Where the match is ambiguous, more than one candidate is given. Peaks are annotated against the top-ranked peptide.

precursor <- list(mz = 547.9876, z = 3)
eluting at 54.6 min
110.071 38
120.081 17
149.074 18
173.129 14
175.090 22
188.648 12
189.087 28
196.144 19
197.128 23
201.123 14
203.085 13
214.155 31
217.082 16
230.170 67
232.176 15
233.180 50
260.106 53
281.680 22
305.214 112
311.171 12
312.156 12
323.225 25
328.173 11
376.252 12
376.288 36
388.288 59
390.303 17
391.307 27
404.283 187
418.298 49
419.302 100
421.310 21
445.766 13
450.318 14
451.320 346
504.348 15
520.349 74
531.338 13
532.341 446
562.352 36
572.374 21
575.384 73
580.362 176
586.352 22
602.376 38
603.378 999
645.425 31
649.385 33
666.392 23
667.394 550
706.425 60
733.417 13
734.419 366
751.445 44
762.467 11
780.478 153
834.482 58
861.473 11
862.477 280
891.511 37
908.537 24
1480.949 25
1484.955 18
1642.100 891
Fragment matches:
451.320: y(1)
580.362: y(2)
667.394: y(3)
780.478: y(4)
908.537: y(5)
404.283: b(1)
532.341: b(2)
603.378: b(3)
734.419: b(4)
862.477: b(5)
562.352: y(2)-H2O
281.680: y(2)-H2O^2
649.385: y(3)-H2O
762.467: y(4)-H2O
891.511: y(5)-NH3
445.766: y(5)-H2O^2
586.352: b(3)-NH3
376.288: a(1)
504.348: a(2)
575.384: a(3)
706.425: a(4)
834.482: a(5)
173.129: int(IS-CO)
175.090: int(AM-CO)
189.087: int(SE-CO)
201.123: int(IS)
203.085: int(AM)
217.082: int(SE)
260.106: int(MQ)
305.214: whole tag
Peptide call: [+304.2071]-VQAMQISEK[+304.2071]
Match confidence: 0.99
Next best: nothing close
Modified residues: a TMTpro tag on the N-terminus and a TMTpro tag on K9; Elemental formula: C59[13C]14H126N14[15N]4O21S; Calculated mass: 1640.9417 Da; Error: -0.4 ppm; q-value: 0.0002; Species: Rattus norvegicus; Order not fixed by the main ion series: none

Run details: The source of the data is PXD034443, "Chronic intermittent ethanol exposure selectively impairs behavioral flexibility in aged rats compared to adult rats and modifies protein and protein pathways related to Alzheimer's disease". The material is from Rattus norvegicus. Conditions of this sample: material: hippocampus; time: aged (70 weeks old at start); tmt mix: ethanol gavage and water gavage rats; fraction: 7. The proteins underwent trypsin digestion. Instrument = Q Exactive HF.